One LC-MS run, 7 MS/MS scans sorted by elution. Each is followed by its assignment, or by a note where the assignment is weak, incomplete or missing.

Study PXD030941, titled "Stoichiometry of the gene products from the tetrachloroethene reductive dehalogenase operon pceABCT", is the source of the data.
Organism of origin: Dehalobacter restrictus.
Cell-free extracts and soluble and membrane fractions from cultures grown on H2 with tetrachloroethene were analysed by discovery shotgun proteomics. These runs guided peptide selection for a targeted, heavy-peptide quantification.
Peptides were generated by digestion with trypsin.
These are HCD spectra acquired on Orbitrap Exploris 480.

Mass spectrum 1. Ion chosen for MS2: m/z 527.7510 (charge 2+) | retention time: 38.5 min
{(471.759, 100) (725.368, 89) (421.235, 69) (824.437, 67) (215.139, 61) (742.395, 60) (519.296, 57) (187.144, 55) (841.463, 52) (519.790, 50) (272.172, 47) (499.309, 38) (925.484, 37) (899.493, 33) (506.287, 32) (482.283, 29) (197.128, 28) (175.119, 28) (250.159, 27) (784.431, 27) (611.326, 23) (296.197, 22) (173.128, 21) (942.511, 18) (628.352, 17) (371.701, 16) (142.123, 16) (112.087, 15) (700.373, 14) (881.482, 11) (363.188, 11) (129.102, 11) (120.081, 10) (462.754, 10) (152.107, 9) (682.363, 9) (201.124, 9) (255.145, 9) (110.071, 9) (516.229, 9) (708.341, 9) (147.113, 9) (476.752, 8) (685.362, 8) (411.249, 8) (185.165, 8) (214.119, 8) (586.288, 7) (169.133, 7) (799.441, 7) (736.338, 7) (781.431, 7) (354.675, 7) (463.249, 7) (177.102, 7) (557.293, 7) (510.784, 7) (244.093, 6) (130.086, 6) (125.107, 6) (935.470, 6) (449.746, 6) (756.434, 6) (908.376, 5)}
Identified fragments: nothing assigned
Sequence: no confident match

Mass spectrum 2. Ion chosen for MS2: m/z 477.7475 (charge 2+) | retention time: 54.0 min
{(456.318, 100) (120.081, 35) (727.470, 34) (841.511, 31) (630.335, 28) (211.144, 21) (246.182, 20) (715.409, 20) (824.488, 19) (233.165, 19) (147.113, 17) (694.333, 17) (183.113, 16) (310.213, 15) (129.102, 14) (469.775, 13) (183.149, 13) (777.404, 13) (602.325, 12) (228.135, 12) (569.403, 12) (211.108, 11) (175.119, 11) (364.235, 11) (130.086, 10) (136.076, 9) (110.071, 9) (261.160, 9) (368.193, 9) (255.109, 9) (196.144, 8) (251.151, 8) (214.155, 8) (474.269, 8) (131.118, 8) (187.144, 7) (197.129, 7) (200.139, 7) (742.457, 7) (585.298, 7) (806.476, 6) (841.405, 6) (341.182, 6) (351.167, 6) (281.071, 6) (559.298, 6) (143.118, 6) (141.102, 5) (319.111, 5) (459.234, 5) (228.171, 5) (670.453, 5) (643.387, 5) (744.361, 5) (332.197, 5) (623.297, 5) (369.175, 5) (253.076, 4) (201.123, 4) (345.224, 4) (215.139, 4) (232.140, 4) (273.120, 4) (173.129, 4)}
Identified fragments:
y1+ +R: 175.119
y5+: 623.297
y6+ +A: 694.333
y7+ +F: 841.405
b2+ +IF: 261.160
b3+ +A: 332.197
y4-NH3+: 459.234
y5-CH4SO+: 559.298
y6-CH4SO+: 630.335
y7-CH4SO+: 777.404
a2+: 233.165
immonium F: 120.081
Sequence: IFAM(ox)PGFR, probable
Looks chimeric with: INGTIPIVK [z=2] - y1+ 147.113, b2+ 228.135, y2+ 246.182, y4+ 456.318, y5+ 569.403, y6+ 670.453, y7+ 727.470, y8+ 841.511

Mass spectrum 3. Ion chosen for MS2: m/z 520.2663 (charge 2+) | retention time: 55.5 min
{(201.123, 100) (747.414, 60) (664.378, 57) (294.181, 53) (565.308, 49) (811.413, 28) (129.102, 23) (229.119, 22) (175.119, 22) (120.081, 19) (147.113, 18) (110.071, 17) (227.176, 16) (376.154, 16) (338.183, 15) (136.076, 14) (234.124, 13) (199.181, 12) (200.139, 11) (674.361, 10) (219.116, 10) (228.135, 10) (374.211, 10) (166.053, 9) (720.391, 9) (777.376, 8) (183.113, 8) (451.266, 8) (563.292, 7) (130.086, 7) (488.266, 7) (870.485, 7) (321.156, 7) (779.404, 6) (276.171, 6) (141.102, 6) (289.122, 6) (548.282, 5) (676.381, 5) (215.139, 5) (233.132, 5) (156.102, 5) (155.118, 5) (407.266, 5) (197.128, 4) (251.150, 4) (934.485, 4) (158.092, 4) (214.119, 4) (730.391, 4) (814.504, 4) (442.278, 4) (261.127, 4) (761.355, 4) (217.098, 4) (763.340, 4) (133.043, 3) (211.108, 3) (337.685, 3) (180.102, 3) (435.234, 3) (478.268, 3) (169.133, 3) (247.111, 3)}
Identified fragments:
y1+ +R: 175.119
y2+ +Y: 338.183
y3+ +I: 451.266
y4+ +N: 565.308
y5+ +V: 664.378
y6+ +M(ox): 811.413
b2+ +DI: 229.119
b3+ +M(ox): 376.154
y1-NH3+: 158.092
y2-NH3+: 321.156
y4-NH3+: 548.282
y6-CH4SO+: 747.414
b2-H2O+: 211.108
a2+: 201.123
p-CH4SO++: 488.266
int(NI-CO): 200.139
int(VN): 214.119
int(M(ox)V-CO): 219.116
int(NI): 228.135
int(IM(ox)-CO): 233.132
int(M(ox)V): 247.111
int(IM(ox)): 261.127
immonium Y: 136.076
Sequence: DIM(ox)VNIYR, confident

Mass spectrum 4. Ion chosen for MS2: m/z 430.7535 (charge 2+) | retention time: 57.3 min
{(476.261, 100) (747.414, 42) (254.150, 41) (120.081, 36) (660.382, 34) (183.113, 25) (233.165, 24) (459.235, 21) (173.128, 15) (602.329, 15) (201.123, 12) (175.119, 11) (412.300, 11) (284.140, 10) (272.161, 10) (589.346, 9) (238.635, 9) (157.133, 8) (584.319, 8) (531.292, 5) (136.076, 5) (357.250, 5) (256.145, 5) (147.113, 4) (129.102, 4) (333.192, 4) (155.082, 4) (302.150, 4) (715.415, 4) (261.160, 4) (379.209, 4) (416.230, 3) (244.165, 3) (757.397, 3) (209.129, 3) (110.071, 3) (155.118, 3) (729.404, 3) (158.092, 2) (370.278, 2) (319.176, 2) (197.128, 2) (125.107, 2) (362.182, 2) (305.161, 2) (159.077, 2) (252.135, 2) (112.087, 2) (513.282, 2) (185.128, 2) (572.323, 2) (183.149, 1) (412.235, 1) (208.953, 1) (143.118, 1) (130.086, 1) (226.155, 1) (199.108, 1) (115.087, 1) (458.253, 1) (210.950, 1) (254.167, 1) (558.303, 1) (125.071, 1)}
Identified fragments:
y1+ +R: 175.119
y3+ +GF: 379.209
y4+ +P: 476.261
y4++: 238.635
y5+ +I: 589.346
y6+ +A: 660.382
y7+ +S: 747.414
b2+ +LS: 201.123
b3+ +A: 272.161
y1-NH3+: 158.092
y2-NH3+: 305.161
y3-NH3+: 362.182
y4-H2O+: 458.253
y4-NH3+: 459.235
y5-NH3+: 572.323
y7-H2O+: 729.404
b2-H2O+: 183.113
b3-H2O+: 254.150
a2+: 173.128
a3+: 244.165
int(PG): 155.082
int(AI-CO): 157.133
int(SA): 159.077
int(AI): 185.128
int(PGF): 302.150
immonium R-NH3: 112.087
immonium F: 120.081
Sequence: LSAIPGFR, confident

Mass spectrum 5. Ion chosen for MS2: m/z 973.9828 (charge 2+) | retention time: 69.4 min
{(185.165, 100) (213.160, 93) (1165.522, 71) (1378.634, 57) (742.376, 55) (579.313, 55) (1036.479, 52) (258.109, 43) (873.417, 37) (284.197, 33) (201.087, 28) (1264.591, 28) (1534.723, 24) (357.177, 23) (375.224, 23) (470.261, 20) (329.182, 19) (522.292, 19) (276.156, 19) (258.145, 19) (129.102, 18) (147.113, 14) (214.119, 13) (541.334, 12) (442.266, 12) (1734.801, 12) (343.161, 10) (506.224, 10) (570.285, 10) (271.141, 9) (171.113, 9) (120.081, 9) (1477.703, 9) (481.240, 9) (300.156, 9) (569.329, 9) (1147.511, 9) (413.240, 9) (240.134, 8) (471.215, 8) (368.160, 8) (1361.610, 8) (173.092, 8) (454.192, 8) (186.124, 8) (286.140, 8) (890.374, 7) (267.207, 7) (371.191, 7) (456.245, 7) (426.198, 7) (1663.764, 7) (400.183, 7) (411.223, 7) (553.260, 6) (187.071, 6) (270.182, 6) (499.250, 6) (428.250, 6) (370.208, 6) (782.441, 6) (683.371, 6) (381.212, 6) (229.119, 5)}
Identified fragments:
y1+ +K: 147.113
y2+ +E: 276.156
y3+ +V: 375.224
y4+ +F: 522.292
y5+ +G: 579.313
y6+ +Y: 742.376
y7+ +M: 873.417
y8+ +Y: 1036.479
y9+ +E: 1165.522
y10+ +V: 1264.591
y11+ +N: 1378.634
y12+ +V: 1477.703
y13+ +G: 1534.723
y14+ +E: 1663.764
y15+ +A: 1734.801
b2+ +LV: 213.160
b3+ +A: 284.197
b4+ +E: 413.240
b5+ +G: 470.261
b6+ +V: 569.329
b7+ +N: 683.371
b8+ +V: 782.441
y1-H2O+: 129.102
y2-H2O+: 258.145
y9-H2O+: 1147.511
y11-NH3+: 1361.610
a2+: 185.165
a5+: 442.266
a6+: 541.334
int(VA): 171.113
int(AE-CO): 173.092
int(VN-CO): 186.124
int(EG): 187.071
int(AE): 201.087
int(VN): 214.119
int(VE): 229.119
int(AEG): 258.109
int(GVN): 271.141
int(EGV): 286.140
int(VAE): 300.156
int(NVE): 343.161
int(VAEG): 357.177
int(YGF): 368.160
int(GVNV): 370.208
int(EGVN): 400.183
int(NVEY): 506.224
immonium F: 120.081
Sequence: LVAEGVNVEYMYGFVEK, confident

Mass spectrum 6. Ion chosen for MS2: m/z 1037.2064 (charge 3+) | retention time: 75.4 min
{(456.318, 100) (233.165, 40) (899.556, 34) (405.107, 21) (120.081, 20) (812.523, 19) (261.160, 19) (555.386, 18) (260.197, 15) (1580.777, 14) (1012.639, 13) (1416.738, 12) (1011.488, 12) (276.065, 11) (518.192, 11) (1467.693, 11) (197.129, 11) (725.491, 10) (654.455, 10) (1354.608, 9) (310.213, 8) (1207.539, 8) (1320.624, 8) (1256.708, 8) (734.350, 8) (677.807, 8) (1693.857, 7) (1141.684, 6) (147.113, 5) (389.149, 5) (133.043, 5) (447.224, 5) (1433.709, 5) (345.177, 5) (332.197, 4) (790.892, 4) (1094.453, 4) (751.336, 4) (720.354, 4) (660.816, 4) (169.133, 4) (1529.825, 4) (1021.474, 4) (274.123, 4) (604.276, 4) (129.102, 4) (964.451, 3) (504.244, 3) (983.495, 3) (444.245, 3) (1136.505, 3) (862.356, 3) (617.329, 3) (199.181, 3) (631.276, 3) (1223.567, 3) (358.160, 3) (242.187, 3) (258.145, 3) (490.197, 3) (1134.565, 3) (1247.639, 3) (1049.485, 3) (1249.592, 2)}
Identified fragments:
y1+ +K: 147.113
y2+ +L: 260.197
y4+ +PV: 456.318
y5+ +V: 555.386
y6+ +V: 654.455
y7+ +A: 725.491
y8+ +S: 812.523
y9+ +S: 899.556
y10+ +L: 1012.639
y11+ +E: 1141.684
y12+ +D: 1256.708
y13+ +C(cam): 1416.738
y14+ +I: 1529.825
b2+ +FI: 261.160
b3+ +A: 332.197
b4+ +D: 447.224
b5+ +G: 504.244
b6+ +I: 617.329
b9+ +EQH: 1011.488
b11+ +PD: 1223.567
b12+ +M: 1354.608
b12++: 677.807
b13+ +I: 1467.693
b13++: 734.350
b14+ +L: 1580.777
b14++: 790.892
b15+ +I: 1693.857
b18++ +C(cam)DE: 1049.485
y1-H2O+: 129.102
y2-H2O+: 242.187
a2+: 233.165
a9+: 983.495
int(VP-CO): 169.133
int(VP): 197.129
int(SAV): 258.145
int(IC(cam)): 274.123
int(C(cam)D): 276.065
int(PVL): 310.213
int(SSAV): 345.177
int(DEL): 358.160
int(IC(cam)D): 389.149
int(C(cam)DE): 405.107
int(IC(cam)DE): 518.192
immonium F: 120.081
immonium C(cam): 133.043
Sequence: FIADGIEQHPDMILIC(cam)DELSSAVVPVLK, confident

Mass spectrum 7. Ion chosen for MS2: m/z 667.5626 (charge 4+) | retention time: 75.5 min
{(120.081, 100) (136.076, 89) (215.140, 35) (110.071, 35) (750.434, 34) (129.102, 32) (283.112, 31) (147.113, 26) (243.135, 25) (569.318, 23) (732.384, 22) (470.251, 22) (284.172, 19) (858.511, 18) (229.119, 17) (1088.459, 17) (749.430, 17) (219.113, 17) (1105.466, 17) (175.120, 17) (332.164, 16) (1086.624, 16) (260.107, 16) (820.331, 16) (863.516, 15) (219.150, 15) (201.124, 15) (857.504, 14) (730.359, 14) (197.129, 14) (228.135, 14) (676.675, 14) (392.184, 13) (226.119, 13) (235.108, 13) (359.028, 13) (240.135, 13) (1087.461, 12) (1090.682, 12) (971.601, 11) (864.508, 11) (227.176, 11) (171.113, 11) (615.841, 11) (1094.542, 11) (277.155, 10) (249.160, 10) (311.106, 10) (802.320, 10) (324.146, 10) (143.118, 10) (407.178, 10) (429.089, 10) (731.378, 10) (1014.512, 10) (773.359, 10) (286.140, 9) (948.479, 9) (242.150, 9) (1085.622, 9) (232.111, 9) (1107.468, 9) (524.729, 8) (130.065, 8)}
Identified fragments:
y1+ +K: 147.113
y2+ +H: 284.172
y3+ +W: 470.251
y4+ +V: 569.318
y5+ +Y: 732.384
y8+ +FSQ: 1094.542
y11++ +HDL: 730.359
b2+ +M(ox)Y: 311.106
y1-H2O+: 129.102
a2+: 283.112
immonium H: 110.071
immonium F: 120.081
immonium Y: 136.076
Sequence: M(ox)YQDSPDELIHDLFSQYVWHK, probable